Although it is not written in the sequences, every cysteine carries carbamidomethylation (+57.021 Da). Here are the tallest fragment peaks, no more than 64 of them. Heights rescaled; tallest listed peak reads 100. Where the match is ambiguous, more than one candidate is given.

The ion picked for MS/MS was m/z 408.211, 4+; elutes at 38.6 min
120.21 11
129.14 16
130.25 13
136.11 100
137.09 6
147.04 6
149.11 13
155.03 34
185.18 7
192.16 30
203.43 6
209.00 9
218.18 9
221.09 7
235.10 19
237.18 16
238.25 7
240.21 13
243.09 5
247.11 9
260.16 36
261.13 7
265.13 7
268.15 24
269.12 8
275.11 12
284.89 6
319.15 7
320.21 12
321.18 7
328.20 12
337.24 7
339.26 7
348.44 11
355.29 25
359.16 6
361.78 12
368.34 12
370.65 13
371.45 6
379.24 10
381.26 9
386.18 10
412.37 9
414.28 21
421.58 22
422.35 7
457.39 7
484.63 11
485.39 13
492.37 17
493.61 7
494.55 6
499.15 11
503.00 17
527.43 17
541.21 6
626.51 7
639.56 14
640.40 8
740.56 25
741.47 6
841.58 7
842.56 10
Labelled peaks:
y2	218.18
y3	355.29
y4	492.37
y5	639.56
y6	740.56
y7	841.58
y7 2+	421.58
y8 2+	503.00
b2	260.16
b4	414.28
b5	527.43
b6	626.51
y1-H2O	129.14
y3-H2O	337.24
b2-NH3	243.09
b3-H2O	339.26
F immonium	120.21
Y immonium	136.11
y5 iso1	640.40
y6 iso1	741.47
Proposed peptide: MQPGIVYTTFHHAK (prob. 0.99)
Mods: none
Elemental formula: C75H112N20O19S
Share of listed intensity explained: 44%

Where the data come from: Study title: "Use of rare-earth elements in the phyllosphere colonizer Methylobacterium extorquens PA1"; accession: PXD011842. organism=Methylorubrum extorquens PA1. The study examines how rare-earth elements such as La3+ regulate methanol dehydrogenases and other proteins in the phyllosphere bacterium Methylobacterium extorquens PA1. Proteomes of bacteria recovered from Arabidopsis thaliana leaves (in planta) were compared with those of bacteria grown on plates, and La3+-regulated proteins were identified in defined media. The sample: strain: PA1; material: bacterial cells. enzyme=trypsin. The spectra come from Orbitrap Fusion, and fragmentation was by HCD. The fragment scans are low resolution (about ±0.5 m/z).